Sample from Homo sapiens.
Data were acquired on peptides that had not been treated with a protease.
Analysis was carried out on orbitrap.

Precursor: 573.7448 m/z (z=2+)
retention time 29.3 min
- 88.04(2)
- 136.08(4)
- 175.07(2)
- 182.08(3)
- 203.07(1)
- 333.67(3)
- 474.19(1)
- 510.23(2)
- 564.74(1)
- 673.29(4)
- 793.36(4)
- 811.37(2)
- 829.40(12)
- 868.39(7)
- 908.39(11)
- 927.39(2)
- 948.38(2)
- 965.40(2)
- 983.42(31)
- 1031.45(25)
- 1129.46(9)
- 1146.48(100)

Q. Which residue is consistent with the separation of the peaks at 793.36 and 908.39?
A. They sit 115.03 apart, and that matches aspartate (D) (residue mass 115.03).

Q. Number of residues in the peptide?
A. A total of 9 residues.

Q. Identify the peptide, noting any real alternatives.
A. {"DSDRYRDGY": "almost certain, 99%"}

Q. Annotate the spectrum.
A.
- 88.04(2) [a1]
- 136.08(4) [imm(Y)]
- 175.07(2) [a2]
- 182.08(3) [y1]
- 203.07(1) [b2]
- 333.67(3) [?]
- 474.19(1) [b4]
- 510.23(2) [y4]
- 564.74(1) [parent-H2O^2+]
- 673.29(4) [y5]
- 793.36(4) [b6]
- 811.37(2) [?]
- 829.40(12) [y6]
- 868.39(7) [?]
- 908.39(11) [b7]
- 927.39(2) [y7-NH3]
- 948.38(2) [b8-NH3]
- 965.40(2) [b8]
- 983.42(31) [?]
- 1031.45(25) [y8]
- 1129.46(9) [?]
- 1146.48(100) [parent]

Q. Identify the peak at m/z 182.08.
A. Peak m/z 182.08 -> y1: the last residue (Y), charge 1+.

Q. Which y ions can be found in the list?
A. y1, y4, y5, y6 and y8.

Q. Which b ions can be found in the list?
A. b2, b4, b6, b7 and b8.